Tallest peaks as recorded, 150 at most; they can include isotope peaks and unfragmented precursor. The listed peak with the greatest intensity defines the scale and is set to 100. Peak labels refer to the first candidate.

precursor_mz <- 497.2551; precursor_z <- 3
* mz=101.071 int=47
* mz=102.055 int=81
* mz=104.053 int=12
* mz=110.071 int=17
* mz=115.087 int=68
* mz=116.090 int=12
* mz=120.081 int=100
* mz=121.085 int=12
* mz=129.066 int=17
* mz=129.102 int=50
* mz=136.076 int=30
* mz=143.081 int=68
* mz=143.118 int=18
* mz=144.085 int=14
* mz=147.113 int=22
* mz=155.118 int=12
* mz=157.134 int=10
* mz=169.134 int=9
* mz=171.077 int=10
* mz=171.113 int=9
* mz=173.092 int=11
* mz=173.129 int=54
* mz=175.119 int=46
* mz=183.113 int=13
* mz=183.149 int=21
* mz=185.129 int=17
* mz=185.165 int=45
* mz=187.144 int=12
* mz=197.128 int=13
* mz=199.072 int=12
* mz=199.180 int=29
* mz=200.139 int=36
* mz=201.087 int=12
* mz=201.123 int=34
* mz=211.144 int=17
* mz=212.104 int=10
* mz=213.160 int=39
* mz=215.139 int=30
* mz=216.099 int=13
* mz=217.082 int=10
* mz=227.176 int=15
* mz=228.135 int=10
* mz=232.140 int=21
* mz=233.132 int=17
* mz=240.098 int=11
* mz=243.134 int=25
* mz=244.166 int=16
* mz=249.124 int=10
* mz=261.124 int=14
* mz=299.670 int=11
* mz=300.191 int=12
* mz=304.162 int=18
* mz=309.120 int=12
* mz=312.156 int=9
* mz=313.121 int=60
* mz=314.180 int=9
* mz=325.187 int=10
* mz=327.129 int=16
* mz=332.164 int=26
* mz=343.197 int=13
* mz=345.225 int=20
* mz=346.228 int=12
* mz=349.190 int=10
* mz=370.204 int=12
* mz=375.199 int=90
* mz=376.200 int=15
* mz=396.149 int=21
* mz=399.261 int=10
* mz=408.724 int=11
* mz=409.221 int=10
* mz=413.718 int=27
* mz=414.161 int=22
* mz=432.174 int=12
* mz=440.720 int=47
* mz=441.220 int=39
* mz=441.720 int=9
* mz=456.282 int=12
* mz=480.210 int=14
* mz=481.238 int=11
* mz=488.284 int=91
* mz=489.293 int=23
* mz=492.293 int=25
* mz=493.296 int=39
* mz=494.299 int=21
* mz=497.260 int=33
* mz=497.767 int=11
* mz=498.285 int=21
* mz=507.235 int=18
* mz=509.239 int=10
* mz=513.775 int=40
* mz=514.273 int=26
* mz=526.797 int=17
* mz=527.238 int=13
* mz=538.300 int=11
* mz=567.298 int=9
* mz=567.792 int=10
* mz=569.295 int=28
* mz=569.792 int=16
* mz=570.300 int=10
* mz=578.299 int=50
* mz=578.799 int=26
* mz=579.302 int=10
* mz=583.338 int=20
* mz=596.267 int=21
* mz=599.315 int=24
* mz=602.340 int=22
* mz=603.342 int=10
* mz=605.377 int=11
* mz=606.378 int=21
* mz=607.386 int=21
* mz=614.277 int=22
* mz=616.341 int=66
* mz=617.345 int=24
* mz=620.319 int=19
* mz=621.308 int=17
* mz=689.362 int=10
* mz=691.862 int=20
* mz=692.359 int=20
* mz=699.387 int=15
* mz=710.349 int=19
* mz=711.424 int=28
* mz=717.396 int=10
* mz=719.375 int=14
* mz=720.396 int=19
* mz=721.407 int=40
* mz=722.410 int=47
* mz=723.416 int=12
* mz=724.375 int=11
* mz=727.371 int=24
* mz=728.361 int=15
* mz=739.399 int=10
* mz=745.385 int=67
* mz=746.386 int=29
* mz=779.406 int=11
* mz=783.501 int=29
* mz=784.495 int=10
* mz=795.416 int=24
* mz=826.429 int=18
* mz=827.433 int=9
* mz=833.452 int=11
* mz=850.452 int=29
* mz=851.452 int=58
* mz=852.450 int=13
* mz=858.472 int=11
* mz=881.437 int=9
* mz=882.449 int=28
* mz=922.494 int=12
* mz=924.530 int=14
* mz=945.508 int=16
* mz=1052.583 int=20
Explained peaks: 175.119 y1+; 304.162 y2+; 375.199 y3+; 488.284 y4+; 616.341 y5+; 858.472 y7+; 945.508 y8+; 217.082 b2+; 432.174 b4+; 599.315 y5-NH3+; 299.670 y5-H2O++; 728.361 y6-NH3+; 199.072 b2-H2O+; 327.129 b3-H2O+; 414.161 b4-H2O+; 614.277 b6-H2O+; 727.371 b7-H2O+; 102.055 a1+; 497.260 prec+++; 745.385 prec++; 101.071 imm Q; 376.200 y3+ isotope; 617.345 y5+ isotope
Top hit: ESQSISIEQLAER
Match probability: 99%
Modified residues: none; Molecular formula: C61H104N18O25; Calculated mass: 1488.7420 Da; Backbone bonds with an ion: 9 of 12; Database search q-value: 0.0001; Neutral mass: 1488.743 Da
Further peaks fit a co-eluting peptide: QTLLFGGLESISHNANRK, 4+, precursor 497.02. Ions: 147.113 y1+; 343.197 b3+; 456.282 b4+; 602.340 y5+; 717.396 b7+; 739.399 y6+; 826.429 y7+

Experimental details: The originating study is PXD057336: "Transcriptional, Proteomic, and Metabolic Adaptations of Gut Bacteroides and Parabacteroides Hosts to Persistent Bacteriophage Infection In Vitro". Cleaved with trypsin. Spectra from Orbitrap Exploris 480, fragmentation method HCD.